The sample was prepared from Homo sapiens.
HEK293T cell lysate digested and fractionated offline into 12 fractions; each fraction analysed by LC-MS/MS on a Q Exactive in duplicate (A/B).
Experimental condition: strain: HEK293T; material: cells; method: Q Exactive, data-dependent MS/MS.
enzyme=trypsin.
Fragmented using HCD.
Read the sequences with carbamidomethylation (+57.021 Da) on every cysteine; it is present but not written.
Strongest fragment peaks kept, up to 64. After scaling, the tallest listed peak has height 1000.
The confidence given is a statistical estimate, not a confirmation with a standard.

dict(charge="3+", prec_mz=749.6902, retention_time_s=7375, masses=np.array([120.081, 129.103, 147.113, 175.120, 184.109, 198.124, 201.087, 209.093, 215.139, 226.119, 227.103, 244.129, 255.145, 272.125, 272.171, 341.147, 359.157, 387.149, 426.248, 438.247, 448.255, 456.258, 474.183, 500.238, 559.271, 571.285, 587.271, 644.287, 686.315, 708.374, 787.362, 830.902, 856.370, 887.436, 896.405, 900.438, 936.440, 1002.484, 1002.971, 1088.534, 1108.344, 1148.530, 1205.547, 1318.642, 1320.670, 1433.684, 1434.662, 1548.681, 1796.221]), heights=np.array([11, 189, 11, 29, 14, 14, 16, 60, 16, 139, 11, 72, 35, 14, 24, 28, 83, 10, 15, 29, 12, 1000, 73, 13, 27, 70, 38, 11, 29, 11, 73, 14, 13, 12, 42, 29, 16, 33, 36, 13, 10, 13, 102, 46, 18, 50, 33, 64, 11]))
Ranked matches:
1. DKDDLGPDRFSTLTDDPSPR	99%
Modified residues: none
Elemental formula: C94H147N27O37
Theoretical neutral mass: 2246.0451 Da
Matched intensity: 72%
Source protein: GTPase-activating protein and VPS9 domain-containing protein 1 (GAPVD1, Q14C86)
Residues: 1002-1021
Taxon: Homo sapiens
Precursor neutral mass: 2246.049 Da
Peak identities: F immonium 120.081, y1 175.120, internal TL 215.139, b2-H2O 226.119, b2-NH3 227.103, b2 244.129, y2-NH3 255.145, y2 272.171, b3-H2O 341.147, b3 359.157, y4-H2O 438.247, y4 456.258, b4 474.183, a5 559.271, y5 571.285, b5 587.271, b6 644.287, y6 686.315, y7 787.362, y15(2+) 830.902, b8 856.370, y16(2+) 887.436, b16(2+) 896.405, y8 900.438, y17-NH3(2+) 936.440, y18(2+) 1002.484, y10 1088.534